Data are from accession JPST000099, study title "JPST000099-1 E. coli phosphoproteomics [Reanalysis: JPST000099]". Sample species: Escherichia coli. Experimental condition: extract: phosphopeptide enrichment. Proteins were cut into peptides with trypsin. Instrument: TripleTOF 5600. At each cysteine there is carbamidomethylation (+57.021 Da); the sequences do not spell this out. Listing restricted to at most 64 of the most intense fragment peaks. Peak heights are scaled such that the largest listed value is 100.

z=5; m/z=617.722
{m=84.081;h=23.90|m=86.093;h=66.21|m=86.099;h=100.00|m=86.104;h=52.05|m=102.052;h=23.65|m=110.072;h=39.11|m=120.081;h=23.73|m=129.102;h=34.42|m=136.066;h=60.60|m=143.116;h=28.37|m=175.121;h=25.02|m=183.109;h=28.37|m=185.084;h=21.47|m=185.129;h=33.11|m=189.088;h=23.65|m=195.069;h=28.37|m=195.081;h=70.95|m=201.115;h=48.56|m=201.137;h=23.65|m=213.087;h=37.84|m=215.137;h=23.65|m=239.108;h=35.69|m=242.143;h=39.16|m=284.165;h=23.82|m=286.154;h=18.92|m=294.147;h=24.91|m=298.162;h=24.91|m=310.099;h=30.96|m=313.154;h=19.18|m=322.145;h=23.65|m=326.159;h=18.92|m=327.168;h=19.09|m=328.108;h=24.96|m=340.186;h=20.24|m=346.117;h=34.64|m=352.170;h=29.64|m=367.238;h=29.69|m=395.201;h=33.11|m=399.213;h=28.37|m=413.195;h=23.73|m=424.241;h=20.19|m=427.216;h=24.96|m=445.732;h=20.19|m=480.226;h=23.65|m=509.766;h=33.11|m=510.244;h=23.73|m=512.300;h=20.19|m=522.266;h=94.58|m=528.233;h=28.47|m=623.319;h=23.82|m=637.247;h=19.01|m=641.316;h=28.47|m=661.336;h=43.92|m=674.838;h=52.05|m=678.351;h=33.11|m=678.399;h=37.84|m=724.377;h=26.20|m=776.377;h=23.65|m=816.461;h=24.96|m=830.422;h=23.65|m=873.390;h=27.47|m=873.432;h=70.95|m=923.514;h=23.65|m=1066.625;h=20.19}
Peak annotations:
  175.121 y1
  522.266 y4
  445.732 y7^2+
  509.766 y8^2+
  340.186 y8^3+
  674.838 y12^2+
  724.377 y13^2+
  923.514 y17^2+
  661.336 y5-NH3
  776.377 y6-NH3
  873.432 y7-NH3
  213.087 b2-H2O
  328.108 b3-H2O
  84.081 imm. K-NH3
  86.099 imm. L/I
  110.072 imm. H
Possible sequences:
1. ETDIAGILTSTHTIALVGASDKPDRPSYR 60%
2. none of these 40%
Neutral mass: 3083.574 Da